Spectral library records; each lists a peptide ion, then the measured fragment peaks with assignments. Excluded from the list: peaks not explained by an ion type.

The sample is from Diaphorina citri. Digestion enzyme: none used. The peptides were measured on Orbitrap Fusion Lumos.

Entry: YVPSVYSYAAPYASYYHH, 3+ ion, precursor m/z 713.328
{110.071, 42} = imm. H
{136.076, 100} = imm. Y
{156.077, 19} = y1
{235.144, 64} = a2
{240.134, 9} = int. AAP
{245.129, 7} = b2-H2O
{263.138, 18} = b2
{266.149, 16} = int. VPS-H2O
{275.125, 10} = y2-H2O
{284.160, 12} = int. VPS
{293.136, 9} = y2
{322.139, 6} = int. SYA
{332.162, 8} = int. APY
{447.225, 9} = b4
{456.198, 6} = y3
{519.227, 26} = y8++
{534.258, 6} = int. PSVYS
{619.264, 5} = y4
{777.330, 18} = y6
{940.386, 11} = y7
{1037.443, 34} = y8
{1108.471, 8} = y9
{1179.520, 7} = y10
Certainty: 99%

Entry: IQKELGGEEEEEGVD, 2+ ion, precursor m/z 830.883
{101.071, 19} = imm. Q
{102.055, 85} = imm. E
{134.045, 21} = y1
{225.123, 43} = b2-NH3
{233.113, 45} = y2
{242.150, 100} = b2
{481.278, 33} = b4-H2O
{482.264, 20} = b4-NH3
{492.758, 17} = b9++
{499.289, 80} = b4
{557.284, 17} = b10++
{612.372, 44} = b5
{669.396, 17} = b6
{855.463, 18} = b8
{984.498, 28} = b9
{1113.541, 27} = b10
{1224.580, 9} = b11-H2O
{1242.594, 10} = b11
{1428.653, 26} = b13
Certainty: 99%

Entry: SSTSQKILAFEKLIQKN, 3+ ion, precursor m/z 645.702
{101.071, 26} = imm. Q
{102.055, 27} = imm. E
{120.081, 100} = imm. F
{133.061, 49} = y1
{147.076, 48} = a2
{175.071, 38} = b2
{244.130, 19} = y2-NH3
{258.110, 40} = b3-H2O
{261.155, 53} = y2
{345.140, 16} = b4-H2O
{371.206, 12} = y3-H2O
{372.190, 19} = y3-NH3
{372.243, 12} = y6++
{389.215, 24} = y3
{473.204, 11} = b5-H2O
{491.207, 16} = b5
{502.299, 22} = y4
{518.299, 11} = int. FEKL
{587.683, 16} = y15+++
{615.387, 25} = y5
{619.301, 16} = b6
{639.708, 16} = precursor-H2O+++
{640.029, 32} = precursor-NH3+++
{708.400, 15} = b13-H2O++
{717.405, 24} = b13++
{722.954, 11} = y12++
{723.453, 11} = y12++ isotope
{732.387, 47} = b7
{743.483, 23} = y6
{773.956, 11} = b14++
{830.488, 33} = y14++
{845.478, 25} = b8
{872.518, 22} = y7
{881.023, 11} = y15++
{881.522, 16} = y15++ isotope
{916.505, 29} = b9
{1019.587, 15} = y8
{1090.617, 20} = y9
{1192.626, 12} = b11
Certainty: 99%

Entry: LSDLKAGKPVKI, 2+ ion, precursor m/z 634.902
{169.133, 7} = int. PV-CO
{173.129, 14} = a2
{197.128, 9} = int. PV
{201.124, 25} = b2
{226.155, 3} = int. KP
{228.170, 4} = int. VK
{229.119, 3} = int. DL
{242.187, 14} = y2-H2O
{243.170, 7} = y2-NH3
{260.197, 75} = y2
{298.141, 25} = b3-H2O
{316.151, 100} = b3
{325.224, 24} = int. KPV
{385.257, 8} = int. KAGK
{401.240, 33} = a4
{420.788, 10} = y8++
{429.236, 26} = b4
{456.320, 38} = y4
{477.332, 22} = y9++
{534.843, 22} = y10++
{560.848, 3} = b11-NH3++
{569.355, 95} = b11++
{578.361, 72} = y11++
{584.418, 3} = y5
{625.899, 21} = precursor-H2O++
{628.375, 22} = b6
{641.437, 22} = y6
{685.389, 7} = b7
{712.474, 64} = y7
{813.482, 25} = b8
{840.571, 44} = y8
{953.648, 10} = y9
{1009.606, 39} = b10
{1068.677, 9} = y10
Certainty: 99%

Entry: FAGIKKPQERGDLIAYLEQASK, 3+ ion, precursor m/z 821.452
{101.071, 8} = imm. Q
{102.055, 8} = imm. E
{120.081, 27} = imm. F
{129.102, 100} = y1-H2O
{130.086, 5} = y1-NH3
{136.076, 44} = imm. Y
{147.113, 8} = y1
{191.118, 8} = a2
{216.135, 7} = y2-H2O
{219.113, 12} = b2
{234.145, 18} = y2
{276.134, 29} = b3
{305.181, 13} = y3
{361.225, 20} = a4
{389.220, 4} = b4
{416.217, 4} = y4-NH3
{433.242, 7} = y4
{562.278, 6} = y5
{645.406, 5} = b6
{664.362, 7} = b12++
{675.364, 5} = y6
{748.755, 7} = y20+++
{749.084, 11} = y20+++ isotope
{777.443, 7} = b14++
{812.967, 13} = b15++
{815.453, 8} = precursor-H2O+++
{838.447, 6} = y7
{894.501, 12} = b16++
{894.995, 14} = b16++ isotope
{909.479, 33} = y8
{951.034, 9} = b17++
{965.017, 4} = y17-NH3++
{973.525, 14} = y17++
{1015.560, 12} = b18++
{1028.571, 6} = y18-H2O++
{1037.571, 15} = y18++
{1079.577, 5} = b19++
{1122.604, 4} = y20++
{1135.635, 5} = y10
Certainty: 99%